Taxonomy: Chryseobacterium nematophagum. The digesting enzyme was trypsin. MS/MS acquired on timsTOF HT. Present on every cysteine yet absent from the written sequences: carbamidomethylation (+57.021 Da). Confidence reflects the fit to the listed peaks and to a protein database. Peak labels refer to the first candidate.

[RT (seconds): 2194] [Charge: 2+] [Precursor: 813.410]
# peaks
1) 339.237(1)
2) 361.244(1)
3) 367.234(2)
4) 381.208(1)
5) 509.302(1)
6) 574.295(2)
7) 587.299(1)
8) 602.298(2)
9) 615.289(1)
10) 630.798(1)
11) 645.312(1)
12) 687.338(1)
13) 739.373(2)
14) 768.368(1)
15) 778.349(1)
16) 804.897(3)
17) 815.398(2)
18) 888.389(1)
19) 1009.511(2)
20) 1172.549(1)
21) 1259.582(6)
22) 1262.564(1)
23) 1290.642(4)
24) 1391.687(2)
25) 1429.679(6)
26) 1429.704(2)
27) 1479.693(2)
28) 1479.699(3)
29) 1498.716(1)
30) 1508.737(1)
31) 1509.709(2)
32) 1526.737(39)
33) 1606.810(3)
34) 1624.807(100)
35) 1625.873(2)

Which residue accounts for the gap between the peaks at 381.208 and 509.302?
The interval measures 128.094 and matches lysine (K), residue mass 128.095.

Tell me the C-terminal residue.
Lysine, symbol K.

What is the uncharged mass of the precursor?
The expression (m/z − 1.00728) × 2 evaluates to 1624.805 Da.

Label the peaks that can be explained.
  381.208 y3
  509.302 y4
  1172.549 y9
  1259.582 y10
  1429.679 y12
  1526.737 y13
  367.234 b4
  1479.699 b13
  1508.737 y13-H2O
  1509.709 y13-NH3
  339.237 a4
  804.897 prec-NH3++

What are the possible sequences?
VPGISEEEFQ[Deamidated]KYAK (confidence 0.90)

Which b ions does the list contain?
b4 and b13.

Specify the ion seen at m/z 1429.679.
The peak at m/z 1429.679 comes from y12, that is, the last 12 residues (GISEEEFQKYAK), charge 1+.